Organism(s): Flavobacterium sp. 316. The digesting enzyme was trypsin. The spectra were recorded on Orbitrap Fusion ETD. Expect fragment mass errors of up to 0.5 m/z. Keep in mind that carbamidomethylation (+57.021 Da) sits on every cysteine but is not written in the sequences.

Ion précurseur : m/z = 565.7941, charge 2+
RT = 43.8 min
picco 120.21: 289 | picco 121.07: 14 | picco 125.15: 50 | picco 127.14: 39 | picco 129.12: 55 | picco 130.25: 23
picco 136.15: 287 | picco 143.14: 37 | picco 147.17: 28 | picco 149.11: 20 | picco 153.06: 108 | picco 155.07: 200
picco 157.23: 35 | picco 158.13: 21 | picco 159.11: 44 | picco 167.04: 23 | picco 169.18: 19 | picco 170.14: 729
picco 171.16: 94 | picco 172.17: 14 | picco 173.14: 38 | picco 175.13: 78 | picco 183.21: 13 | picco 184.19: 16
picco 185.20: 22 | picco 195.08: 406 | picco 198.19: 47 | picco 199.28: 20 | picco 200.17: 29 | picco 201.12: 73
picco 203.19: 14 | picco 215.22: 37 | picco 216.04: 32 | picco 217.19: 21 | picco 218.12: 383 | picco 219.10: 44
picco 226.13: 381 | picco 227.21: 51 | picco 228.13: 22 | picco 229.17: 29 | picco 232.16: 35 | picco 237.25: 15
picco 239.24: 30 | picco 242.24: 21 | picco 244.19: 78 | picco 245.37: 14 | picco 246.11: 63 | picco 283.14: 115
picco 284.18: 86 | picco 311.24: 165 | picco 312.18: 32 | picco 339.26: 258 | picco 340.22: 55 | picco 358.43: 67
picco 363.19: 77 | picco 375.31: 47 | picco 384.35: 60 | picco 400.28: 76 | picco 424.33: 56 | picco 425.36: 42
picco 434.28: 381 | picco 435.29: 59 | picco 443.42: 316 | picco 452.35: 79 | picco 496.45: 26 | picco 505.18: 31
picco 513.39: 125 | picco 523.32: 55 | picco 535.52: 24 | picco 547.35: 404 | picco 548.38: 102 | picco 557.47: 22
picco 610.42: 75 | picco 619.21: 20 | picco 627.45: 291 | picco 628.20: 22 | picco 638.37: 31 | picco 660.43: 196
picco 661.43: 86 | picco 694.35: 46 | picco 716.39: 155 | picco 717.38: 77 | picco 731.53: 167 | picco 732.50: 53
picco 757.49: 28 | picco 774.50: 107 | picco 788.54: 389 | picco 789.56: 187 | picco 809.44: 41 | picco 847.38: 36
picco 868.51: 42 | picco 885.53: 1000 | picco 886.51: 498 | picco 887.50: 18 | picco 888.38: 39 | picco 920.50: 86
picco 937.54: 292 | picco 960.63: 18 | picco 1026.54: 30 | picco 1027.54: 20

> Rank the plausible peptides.
1. NMPGALIAMGR	high, 99%

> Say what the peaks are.
| m/z | ion |
|---|---|
| 175.13 | y1 |
| 232.16 | y2 |
| 363.19 | y3 |
| 434.28 | y4 |
| 547.35 | y5 |
| 660.43 | y6 |
| 731.53 | y7 |
| 788.54 | y8 |
| 885.53 | y9 |
| 443.42 | y9^2 |
| 246.11 | b2 |
| 400.28 | b4 |
| 157.23 | y1-18 |
| 215.22 | y2-17 |
| 868.51 | y9-17 |
| 229.17 | b2-17 |
| 218.12 | a2 |
| 435.29 | y4 iso1 |
| 548.38 | y5 iso1 |
| 661.43 | y6 iso1 |
| 732.50 | y7 iso1 |
| 789.56 | y8 iso1 |
| 886.51 | y9 iso1 |

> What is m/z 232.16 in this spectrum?
m/z: 232.16 | Ion: y2 | Description: the last 2 residues (GR), charge 1+

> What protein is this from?
Dihydroxy-acid dehydratase (ilvD, A0AAC9D341, Flavobacterium anhuiense), residues 126 to 136 (not unique: other genes encoding it, 1).

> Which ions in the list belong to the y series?
y1, y2, y3, y4, y5, y6, y7, y8 and y9.